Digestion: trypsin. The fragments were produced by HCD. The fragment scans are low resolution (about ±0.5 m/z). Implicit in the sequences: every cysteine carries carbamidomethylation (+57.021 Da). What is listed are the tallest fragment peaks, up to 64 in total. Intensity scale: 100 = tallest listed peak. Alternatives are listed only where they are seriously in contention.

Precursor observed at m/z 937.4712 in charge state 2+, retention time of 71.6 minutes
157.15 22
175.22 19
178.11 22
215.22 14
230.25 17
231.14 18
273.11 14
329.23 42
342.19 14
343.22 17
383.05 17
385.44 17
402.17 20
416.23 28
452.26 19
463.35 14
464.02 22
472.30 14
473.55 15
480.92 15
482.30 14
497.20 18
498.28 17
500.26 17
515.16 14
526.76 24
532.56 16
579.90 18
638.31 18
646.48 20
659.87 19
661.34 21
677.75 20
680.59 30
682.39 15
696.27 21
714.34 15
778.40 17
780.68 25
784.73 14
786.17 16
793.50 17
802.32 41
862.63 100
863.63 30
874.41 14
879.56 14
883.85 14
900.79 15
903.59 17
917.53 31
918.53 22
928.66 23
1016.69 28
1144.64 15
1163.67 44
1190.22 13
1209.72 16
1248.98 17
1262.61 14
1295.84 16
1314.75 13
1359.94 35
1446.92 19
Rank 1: LSLNSPVM[Oxidation]VN[Deamidated]GVETSPGR
P(correct): 0.99
Chemical formula: C78H132N22O29S | Mass error: +1.5 ppm | Matched intensity: 33% | Backbone bonds with an ion: 11 of 17 | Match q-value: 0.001 | Organism: Deinococcus radiodurans | Order not shown by the fragments: L1-N4, G11-V12, E13-T14, P16-G17
Peaks accounted for: {"y1": 175.22, "y3": 329.23, "y4": 416.23, "y6": 646.48, "y8": 802.32, "y9": 917.53, "y10": 1016.69, "y11": 1163.67, "y12": 1262.61, "y13": 1359.94, "y13^2+": 680.59, "y14": 1446.92, "b5": 515.16, "y1-18": 157.15, "y2-17": 215.22, "precursor-18^2+": 928.66, "y9 M+1": 918.53}